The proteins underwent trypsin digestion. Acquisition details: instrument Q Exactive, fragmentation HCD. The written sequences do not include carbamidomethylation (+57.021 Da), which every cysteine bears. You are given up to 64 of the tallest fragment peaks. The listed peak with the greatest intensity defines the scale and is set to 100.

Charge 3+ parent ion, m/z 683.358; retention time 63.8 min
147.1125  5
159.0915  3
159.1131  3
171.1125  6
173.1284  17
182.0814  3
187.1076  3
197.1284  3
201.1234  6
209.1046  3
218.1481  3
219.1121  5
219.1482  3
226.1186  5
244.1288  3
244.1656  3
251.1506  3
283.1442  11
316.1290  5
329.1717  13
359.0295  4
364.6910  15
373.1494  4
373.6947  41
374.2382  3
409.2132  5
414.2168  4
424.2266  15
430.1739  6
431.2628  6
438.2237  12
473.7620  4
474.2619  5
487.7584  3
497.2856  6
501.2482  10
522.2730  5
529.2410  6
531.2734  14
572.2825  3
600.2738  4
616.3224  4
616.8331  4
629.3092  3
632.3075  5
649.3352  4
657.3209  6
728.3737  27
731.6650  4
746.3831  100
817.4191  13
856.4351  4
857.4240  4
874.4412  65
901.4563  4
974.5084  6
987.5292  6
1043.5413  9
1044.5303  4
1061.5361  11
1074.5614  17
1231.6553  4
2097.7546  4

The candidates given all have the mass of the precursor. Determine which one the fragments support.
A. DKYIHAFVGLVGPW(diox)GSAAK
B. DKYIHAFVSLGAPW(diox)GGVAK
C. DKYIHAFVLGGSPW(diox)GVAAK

Chosen: B (DKYIHAFVSLGAPW(diox)GGVAK). b and y ions that find a matching peak: 10 for A, 24 for B and 11 for C.

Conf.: probable
Annotation: 746.3831 y7 | 874.4412 y9 | 373.6947 y7^2 | 728.3737 b6 | 1074.5614 y11 | 364.6910 b6^2 | 531.2734 b9^2 | 329.1717 b5^2 | 817.4191 y8 | 438.2237 b7^2 | 1061.5361 b9 | 1043.5413 b9-H2O | 430.1739 internal PW(diox)GG | 529.2410 internal PW(diox)GGV | 974.5084 b8 | 987.5292 y10 | 201.1234 y2-NH3 | 171.1125 internal LG | 431.2628 y5 | 632.3075 y6-NH3 | 409.2132 y8^2 | 147.1125 y1 | 219.1121 internal AF | 522.2730 b9-H2O^2 | 226.1186 b2-H2O | 316.1290 internal PW(diox) | 373.1494 internal PW(diox)G | 616.3224 b11^2 | 649.3352 y6 | 600.2738 internal PW(diox)GGVA | 857.4240 b7-H2O | 1231.6553 b11 | 218.1481 y2 | 487.7584 b8^2 | 209.1046 internal HA | 374.2382 y4 | 159.1131 y3^2 | 244.1288 b2 | 251.1506 internal IH | 187.1076 internal VS | 159.0915 imm(W)